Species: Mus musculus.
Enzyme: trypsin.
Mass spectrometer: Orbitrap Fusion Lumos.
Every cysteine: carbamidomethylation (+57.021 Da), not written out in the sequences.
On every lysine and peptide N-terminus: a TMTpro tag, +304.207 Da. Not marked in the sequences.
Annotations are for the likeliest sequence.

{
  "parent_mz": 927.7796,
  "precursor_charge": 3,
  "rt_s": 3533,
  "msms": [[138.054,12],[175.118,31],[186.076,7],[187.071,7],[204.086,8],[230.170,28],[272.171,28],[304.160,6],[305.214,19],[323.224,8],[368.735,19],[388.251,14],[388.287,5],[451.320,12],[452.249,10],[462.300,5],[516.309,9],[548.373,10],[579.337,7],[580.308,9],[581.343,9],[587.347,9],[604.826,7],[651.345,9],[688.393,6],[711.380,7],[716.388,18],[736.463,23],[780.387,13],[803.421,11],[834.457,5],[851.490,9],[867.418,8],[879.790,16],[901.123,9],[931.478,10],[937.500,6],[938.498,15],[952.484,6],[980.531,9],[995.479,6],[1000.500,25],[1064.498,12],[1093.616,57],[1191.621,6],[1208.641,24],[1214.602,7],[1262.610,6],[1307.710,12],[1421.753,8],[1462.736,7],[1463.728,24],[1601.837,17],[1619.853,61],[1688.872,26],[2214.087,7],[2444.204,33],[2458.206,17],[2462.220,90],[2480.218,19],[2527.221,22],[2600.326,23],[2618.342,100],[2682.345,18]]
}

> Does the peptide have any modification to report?
Yes, list oxidation on M1 and phosphorylation on S7.

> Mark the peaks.
175.118 = y1, 304.160 = y2, 736.463 = y3, 368.735 = y3 2+, 851.490 = y4, 980.531 = y5, 1093.616 = y6, 1208.641 = y7, 604.826 = y7 2+, 1307.710 = y8, 1421.753 = y9, 711.380 = y9 2+, 1619.853 = y11, 452.249 = b1, 580.308 = b2, 651.345 = b3, 780.387 = b4, 867.418 = b5, 995.479 = b6, 834.457 = y4-NH3, 1191.621 = y7-NH3, 1601.837 = y11-H2O, 1688.872 = y12-H3PO4, 952.484 = y14-H3PO4 2+, 516.309 = b2-CH4SO, 587.347 = b3-CH4SO, 716.388 = b4-CH4SO, 803.421 = b5-CH4SO, 931.478 = b6-CH4SO, 1064.498 = b7-H3PO4, 305.214 = tag ion

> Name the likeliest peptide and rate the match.
M[+15.9949]QAESQS[+79.9663]PTNVDLEDKER
Estimated probability: 98%

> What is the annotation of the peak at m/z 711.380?
The ion observed at m/z 711.380 is y9 2+. It represents the last 9 residues (NVDLEDKER), charge 2+.

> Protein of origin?
182 kDa tankyrase-1-binding protein (Tnks1bp1, P58871), residues 1057 to 1074.

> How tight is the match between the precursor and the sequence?
The theoretical value, m/z 927.7801, yields a relative error of -0.5 ppm.